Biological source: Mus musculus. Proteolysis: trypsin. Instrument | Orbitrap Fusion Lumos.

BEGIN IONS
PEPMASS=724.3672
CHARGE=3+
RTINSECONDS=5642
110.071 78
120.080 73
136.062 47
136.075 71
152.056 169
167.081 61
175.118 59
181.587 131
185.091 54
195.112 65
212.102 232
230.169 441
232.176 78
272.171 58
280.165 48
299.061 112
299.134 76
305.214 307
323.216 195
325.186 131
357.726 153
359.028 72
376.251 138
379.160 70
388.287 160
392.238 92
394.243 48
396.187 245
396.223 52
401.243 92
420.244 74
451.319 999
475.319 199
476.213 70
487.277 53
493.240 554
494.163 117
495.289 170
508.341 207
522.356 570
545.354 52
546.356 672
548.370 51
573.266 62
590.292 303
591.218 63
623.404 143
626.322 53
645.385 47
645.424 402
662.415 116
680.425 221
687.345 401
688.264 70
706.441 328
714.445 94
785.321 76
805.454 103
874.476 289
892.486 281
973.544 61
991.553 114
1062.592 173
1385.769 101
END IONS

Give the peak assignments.
546.356 = b3, 493.240 = y5-H3PO4, 645.424 = b4, 687.345 = y7-H3PO4, 305.214 = tag ion, 590.292 = y6-H3PO4, 874.476 = b6-H2O, 892.486 = b6, 396.187 = y4-H3PO4, 475.319 = b2, 1062.592 = b8, 376.251 = b1, 325.186 = internal-PNL, 494.163 = y4, 991.553 = b7, 805.454 = b5, 299.134 = y3-H3PO4, 785.321 = y7, 688.264 = y6, 591.218 = y5, 973.544 = b7-H2O, 396.223 = internal-APNL

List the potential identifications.
[TMTpro]-AVAVC[Carbamidomethyl]SVAPNLPPPPPS[Phospho]N, 99%

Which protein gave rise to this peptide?
FAT atypical cadherin 1 (Fat1, A0A1L1SQU7), residues 4323 to 4340.

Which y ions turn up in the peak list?
y4, y5, y6 and y7.